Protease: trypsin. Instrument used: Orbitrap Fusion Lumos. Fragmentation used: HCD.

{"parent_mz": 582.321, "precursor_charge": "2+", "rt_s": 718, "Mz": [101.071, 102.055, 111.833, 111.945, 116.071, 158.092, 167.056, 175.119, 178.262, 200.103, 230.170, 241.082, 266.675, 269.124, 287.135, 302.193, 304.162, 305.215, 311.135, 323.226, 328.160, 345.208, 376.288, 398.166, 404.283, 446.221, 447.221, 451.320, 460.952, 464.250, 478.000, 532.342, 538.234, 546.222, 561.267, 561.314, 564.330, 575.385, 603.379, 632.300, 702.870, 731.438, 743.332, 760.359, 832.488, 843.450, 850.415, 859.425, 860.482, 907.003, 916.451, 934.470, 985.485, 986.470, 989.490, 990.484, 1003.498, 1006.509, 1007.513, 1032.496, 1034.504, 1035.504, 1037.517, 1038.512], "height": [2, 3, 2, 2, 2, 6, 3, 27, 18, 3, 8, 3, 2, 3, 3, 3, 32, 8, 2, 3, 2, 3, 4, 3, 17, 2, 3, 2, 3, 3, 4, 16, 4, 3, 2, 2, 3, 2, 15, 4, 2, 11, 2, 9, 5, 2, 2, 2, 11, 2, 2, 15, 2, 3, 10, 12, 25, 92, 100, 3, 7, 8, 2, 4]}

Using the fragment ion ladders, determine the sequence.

For precursor m/z 582.321 and charge 2+: neutral mass 1162.627 Da.

y ions read from the C-terminal end; the starting point is water plus a proton (19.018):
y1 175.119: +156.101 = R
y2 304.162: +129.043 = E
y4 561.267: +257.105 = a mass that would fit A + W, or E + Q
y5 632.300: +71.033 = A
y6 760.359: +128.059 = Q
Beyond the last y ion, up to the whole peptide (MH+): 403.28 = V with the terminal +304.21

In the b series, reading runs from the N-terminus and begins at a proton (1.007):
b1 404.283: +403.276 = V with the terminal +304.21
b2 532.342: +128.059 = Q
b3 603.379: +71.037 = A
b4 731.438: +128.059 = Q
b5 860.482: +129.044 = E
Gap from the last b ion to MH+ - H2O: 285.14 = a mass that would fit E + R, or V + W

Spectrum assigned to [TMTpro]-VQAQEER (calc. 1162.627 Da).

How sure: 0.99
Annotation:
| m/z | ion |
|---|---|
| 101.071 | imm Q |
| 102.055 | imm E |
| 158.092 | y1-NH3 |
| 175.119 | y1 |
| 287.135 | y2-NH3 |
| 304.162 | y2 |
| 305.215 | whole tag |
| 328.160 | internal QAQ |
| 376.288 | a1 |
| 404.283 | b1 |
| 532.342 | b2 |
| 561.267 | y4 |
| 575.385 | a3 |
| 603.379 | b3 |
| 632.300 | y5 |
| 731.438 | b4 |
| 743.332 | y6-NH3 |
| 760.359 | y6 |
| 832.488 | a5 |
| 843.450 | b5-NH3 |
| 860.482 | b5 |